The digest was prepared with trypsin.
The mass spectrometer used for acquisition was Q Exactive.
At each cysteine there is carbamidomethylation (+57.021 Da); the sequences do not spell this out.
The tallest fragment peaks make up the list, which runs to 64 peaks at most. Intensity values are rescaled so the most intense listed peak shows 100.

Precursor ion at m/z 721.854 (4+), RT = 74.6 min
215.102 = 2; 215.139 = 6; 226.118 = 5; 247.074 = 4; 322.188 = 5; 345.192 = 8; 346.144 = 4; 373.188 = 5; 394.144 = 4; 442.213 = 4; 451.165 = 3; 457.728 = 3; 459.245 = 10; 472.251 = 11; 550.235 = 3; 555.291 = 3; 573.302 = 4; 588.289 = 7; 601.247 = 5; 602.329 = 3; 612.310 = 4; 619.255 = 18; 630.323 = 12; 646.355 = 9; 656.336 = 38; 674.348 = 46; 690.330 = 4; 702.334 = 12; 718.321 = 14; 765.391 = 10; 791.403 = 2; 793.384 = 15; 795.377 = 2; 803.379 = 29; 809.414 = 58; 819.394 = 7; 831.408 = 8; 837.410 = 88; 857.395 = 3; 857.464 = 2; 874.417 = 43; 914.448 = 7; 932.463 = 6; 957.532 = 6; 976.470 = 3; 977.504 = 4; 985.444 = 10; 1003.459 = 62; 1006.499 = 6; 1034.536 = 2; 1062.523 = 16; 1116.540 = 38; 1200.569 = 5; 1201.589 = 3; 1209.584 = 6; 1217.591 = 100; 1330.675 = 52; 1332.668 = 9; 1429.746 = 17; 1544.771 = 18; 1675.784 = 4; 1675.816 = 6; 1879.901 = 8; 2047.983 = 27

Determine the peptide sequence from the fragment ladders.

At charge 4+, a precursor m/z of 721.854 gives a neutral mass of 2883.387 Da.

The y-ion series, read from the C-terminus, with a start of 19.018 (water plus a proton):
y2 322.188: +303.170 = a gap that fits F + R (order open)
y3 459.245: +137.057 = H
y4 588.289: +129.044 = E
y5 702.334: +114.045 = N
y6 803.379: +101.045 = T
y7 874.417: +71.038 = A
y8 1003.459: +129.042 = E
y9 1116.540: +113.081 = L/I
y10 1217.591: +101.051 = T
y11 1330.675: +113.084 = L/I
y12 1429.746: +99.071 = V
y13 1544.771: +115.025 = D
y14 1675.816: +131.045 = M
y16 1879.901: +204.085 = a gap that fits F + G (order open)
y18 2047.983: +168.082 = a gap that fits A + P (order open)
Subtracting the last y ion from MH+: 836.41 = unidentified residues

b ions in order from the N-terminus, measured from a proton (1.007):
b ion 472.251: +471.244 = unidentified residues
b ion 573.302: +101.051 = T
b ion 674.348: +101.046 = T
b ion 837.410: +163.062 = Y
b ion 1062.523: +225.113 = a gap that fits P + Q (order open)
b ion 1209.584: +147.061 = F

Joining the ladders at b 1062.523 and y 1879.901: 57.02 = G

From these steps alone: (471.244 Da)TTY(168.082 Da)GFMDVLTLEATNEH(303.170 Da). Any L could be I.

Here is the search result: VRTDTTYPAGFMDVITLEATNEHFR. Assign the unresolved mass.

471.244 = VRTD (calculated 471.244)
168.082 = PA (calculated 168.090)
303.170 = FR (calculated 303.170)
Calculated mass 2883.386 Da; observed 2883.387 Da.

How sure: firm
Labelled peaks: int. DV (215.102), int. IT (215.139), int. PAG (226.118), int. MD (247.074), y2 (322.188), int. MDV (346.144), int. PAGF (373.188), int. FMD (394.144), int. GFMD (451.165), y3 (459.245), b4 (472.251), b5-H2O (555.291), b5 (573.302), y4 (588.289), int. PAGFMD (619.255), a6 (646.355), b6-H2O (656.336), b6 (674.348), y5 (702.334), y6 (803.379), a7 (809.414), b7-H2O (819.394), b7 (837.410), y7-NH3 (857.395), y7 (874.417), b17-H2O++ (932.463), y8-H2O (985.444), y8 (1003.459), b10 (1062.523), y9 (1116.540), y10-NH3 (1200.569), b11 (1209.584), y10 (1217.591), y11 (1330.675), y12 (1429.746), y13 (1544.771), y14 (1675.816), y16 (1879.901), y18 (2047.983)